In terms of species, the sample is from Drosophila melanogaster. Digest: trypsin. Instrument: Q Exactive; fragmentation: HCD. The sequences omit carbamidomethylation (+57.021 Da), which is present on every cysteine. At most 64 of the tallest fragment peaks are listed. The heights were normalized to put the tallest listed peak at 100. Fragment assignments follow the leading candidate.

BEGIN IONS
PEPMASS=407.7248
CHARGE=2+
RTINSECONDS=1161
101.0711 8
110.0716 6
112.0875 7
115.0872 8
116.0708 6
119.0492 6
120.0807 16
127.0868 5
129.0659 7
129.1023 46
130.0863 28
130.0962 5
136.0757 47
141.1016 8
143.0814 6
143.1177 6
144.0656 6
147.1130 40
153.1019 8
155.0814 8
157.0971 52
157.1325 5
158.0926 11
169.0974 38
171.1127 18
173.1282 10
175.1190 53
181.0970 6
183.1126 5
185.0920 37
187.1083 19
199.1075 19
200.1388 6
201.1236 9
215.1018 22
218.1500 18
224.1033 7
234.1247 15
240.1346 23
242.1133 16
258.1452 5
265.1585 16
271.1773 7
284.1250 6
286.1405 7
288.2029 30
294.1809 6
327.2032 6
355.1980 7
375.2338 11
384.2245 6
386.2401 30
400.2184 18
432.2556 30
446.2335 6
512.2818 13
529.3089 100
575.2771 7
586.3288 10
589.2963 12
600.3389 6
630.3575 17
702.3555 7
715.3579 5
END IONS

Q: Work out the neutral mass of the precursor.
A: It comes to 813.435 Da, via (m/z − 1.00728) × 2.

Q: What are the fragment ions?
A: 175.1190 -> y1; 288.2029 -> y2; 375.2338 -> y3; 432.2556 -> y4; 529.3089 -> y5; 265.1585 -> y5 2+; 630.3575 -> y6; 185.0920 -> b2; 286.1405 -> b3; 158.0926 -> y1-NH3; 271.1773 -> y2-NH3; 512.2818 -> y5-NH3; 157.0971 -> a2; 258.1452 -> a3; 224.1033 -> PGS-H2O internal; 242.1133 -> PGS internal; 355.1980 -> PGSL internal; 112.0875 -> immonium R-NH3

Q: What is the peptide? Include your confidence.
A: {"SPTPGSLR": "99%"}

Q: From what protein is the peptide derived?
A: Stretchin-Mlck, isoform R (Strn-Mlck, A1ZA73), residues 38 to 45.

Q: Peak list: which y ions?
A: y1, y2, y3, y4, y5 and y6.

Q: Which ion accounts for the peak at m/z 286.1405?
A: mz=286.1405; ion=b3; description=the first 3 residues (SPT), charge 1+